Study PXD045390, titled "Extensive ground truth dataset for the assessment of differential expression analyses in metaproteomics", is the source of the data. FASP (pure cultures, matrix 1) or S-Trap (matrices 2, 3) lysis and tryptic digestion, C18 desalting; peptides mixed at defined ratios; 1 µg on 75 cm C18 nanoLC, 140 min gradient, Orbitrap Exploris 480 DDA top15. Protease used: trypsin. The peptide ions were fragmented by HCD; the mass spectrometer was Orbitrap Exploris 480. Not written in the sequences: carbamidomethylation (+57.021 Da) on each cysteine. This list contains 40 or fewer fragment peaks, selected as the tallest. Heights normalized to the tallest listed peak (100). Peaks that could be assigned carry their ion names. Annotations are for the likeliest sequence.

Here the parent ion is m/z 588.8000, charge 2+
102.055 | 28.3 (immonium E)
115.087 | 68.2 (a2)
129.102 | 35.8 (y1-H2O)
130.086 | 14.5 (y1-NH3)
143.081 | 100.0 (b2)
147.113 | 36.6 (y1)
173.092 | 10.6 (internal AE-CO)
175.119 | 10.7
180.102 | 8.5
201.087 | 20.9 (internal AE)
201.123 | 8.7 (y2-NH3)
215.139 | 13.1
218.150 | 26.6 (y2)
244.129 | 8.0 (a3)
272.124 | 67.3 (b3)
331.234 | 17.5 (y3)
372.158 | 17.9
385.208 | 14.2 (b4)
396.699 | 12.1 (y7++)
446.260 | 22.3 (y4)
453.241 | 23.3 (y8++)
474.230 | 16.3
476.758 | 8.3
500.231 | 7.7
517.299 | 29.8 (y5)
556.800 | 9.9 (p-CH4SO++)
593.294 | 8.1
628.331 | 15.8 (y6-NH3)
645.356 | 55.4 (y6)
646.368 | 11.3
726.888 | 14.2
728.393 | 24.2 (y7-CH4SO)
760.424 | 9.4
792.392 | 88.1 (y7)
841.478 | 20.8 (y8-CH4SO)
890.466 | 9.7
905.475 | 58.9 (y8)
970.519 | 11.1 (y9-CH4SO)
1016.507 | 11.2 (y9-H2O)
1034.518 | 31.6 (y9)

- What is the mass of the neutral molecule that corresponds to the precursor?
  Neutral mass: 1175.585 Da; formula: (m/z − 1.00728) × 2.

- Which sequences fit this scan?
  * AAELM(+15.99)QADLAK	0.99

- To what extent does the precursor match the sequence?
  The m/z should be 588.8001 in theory, so the error is -0.2 ppm.

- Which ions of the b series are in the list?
  b2, b3 and b4.